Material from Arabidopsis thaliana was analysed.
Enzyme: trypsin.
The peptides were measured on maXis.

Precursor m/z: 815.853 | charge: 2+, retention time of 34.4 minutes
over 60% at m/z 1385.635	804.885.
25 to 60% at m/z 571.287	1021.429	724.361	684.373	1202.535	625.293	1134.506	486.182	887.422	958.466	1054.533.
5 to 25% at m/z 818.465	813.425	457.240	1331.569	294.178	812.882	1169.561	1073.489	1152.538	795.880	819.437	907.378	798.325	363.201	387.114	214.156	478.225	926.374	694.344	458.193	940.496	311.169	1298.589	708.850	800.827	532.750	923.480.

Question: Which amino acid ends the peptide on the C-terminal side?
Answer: The residue is arginine (R).

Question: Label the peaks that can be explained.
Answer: 363.201 = y3; 478.225 = y4; 625.293 = y5; 724.361 = y6; 887.422 = y7; 958.466 = y8; 1073.489 = y9; 1202.535 = y10; 1331.569 = y11

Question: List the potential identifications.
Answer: {"GNQEEDAYVFDTSR": "almost certain"}

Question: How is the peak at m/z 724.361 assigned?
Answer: For m/z 724.361, the assignment is y6: the last 6 residues (VFDTSR), charge 1+.

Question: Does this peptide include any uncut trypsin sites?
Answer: The peptide contains none.